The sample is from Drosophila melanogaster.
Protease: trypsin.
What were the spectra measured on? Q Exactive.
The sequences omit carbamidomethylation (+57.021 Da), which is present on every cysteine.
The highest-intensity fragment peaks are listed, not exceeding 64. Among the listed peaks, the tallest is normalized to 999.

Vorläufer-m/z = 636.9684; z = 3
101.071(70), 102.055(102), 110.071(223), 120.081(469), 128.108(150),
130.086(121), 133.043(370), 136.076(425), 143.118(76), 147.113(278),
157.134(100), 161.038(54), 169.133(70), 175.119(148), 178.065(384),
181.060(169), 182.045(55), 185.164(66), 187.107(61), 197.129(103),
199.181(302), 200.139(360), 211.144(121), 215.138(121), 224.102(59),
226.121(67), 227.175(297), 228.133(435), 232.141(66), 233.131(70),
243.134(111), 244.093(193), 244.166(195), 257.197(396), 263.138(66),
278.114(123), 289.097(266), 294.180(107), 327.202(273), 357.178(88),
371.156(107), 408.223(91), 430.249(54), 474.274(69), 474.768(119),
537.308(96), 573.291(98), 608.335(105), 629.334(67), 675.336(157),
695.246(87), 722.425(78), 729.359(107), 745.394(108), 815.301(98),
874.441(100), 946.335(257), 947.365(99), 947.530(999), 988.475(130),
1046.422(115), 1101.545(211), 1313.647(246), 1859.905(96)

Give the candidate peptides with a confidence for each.
CQYNEILNEHSLNFK, 99%

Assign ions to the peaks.
101.07 -> Q immonium | 102.06 -> E immonium | 110.07 -> H immonium | 120.08 -> F immonium | 130.09 -> y1-NH3 | 133.04 -> a1 | 136.08 -> Y immonium | 147.11 -> y1 | 289.10 -> b2 | 294.18 -> y2 | 357.18 -> int. NEI | 408.22 -> y3 | 608.34 -> y5 | 695.25 -> b5 | 729.36 -> y12 2+ | 745.39 -> y6 | 874.44 -> y7 | 988.48 -> y8

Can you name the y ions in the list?
y1, y2, y3, y5, y6, y7, y8 and y12.

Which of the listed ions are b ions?
b2 and b5.

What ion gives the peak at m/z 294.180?
At m/z 294.180 the ion is y2, which denotes the last 2 residues (FK), charge 1+.